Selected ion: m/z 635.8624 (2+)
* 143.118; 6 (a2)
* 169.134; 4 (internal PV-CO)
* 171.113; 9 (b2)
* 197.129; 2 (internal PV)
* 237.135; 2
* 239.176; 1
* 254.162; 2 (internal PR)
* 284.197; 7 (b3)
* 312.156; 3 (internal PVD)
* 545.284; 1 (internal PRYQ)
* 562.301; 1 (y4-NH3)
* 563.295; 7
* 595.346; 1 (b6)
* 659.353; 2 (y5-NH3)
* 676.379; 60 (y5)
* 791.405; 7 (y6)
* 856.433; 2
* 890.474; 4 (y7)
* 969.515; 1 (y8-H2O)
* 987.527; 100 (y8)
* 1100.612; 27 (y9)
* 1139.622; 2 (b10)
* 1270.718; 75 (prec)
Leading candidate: AVLPVDPRYQL
ID confidence: 99%
Modified residues: none; Chemical formula: C59H95N15O16; Calculated mass: 1269.7081 Da; Explained intensity: 96%; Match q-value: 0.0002; Source protein: LON peptidase N-terminal domain and RING finger protein 1 (LONRF1, Q17RB8); Residues: 735-745; Organism: Homo sapiens

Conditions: The sample was sourced from Homo sapiens. Conditions of this sample: run type: fraction series; strain: SK-N-MC expressing HLA-A*02:01; material: cells; health: Ewing sarcoma; treatment: untreated; extract: HLA class I peptides (bb7.2 immunoprecipitation); fraction: 4. The samples were not digested with a protease. Data were collected on Orbitrap Fusion.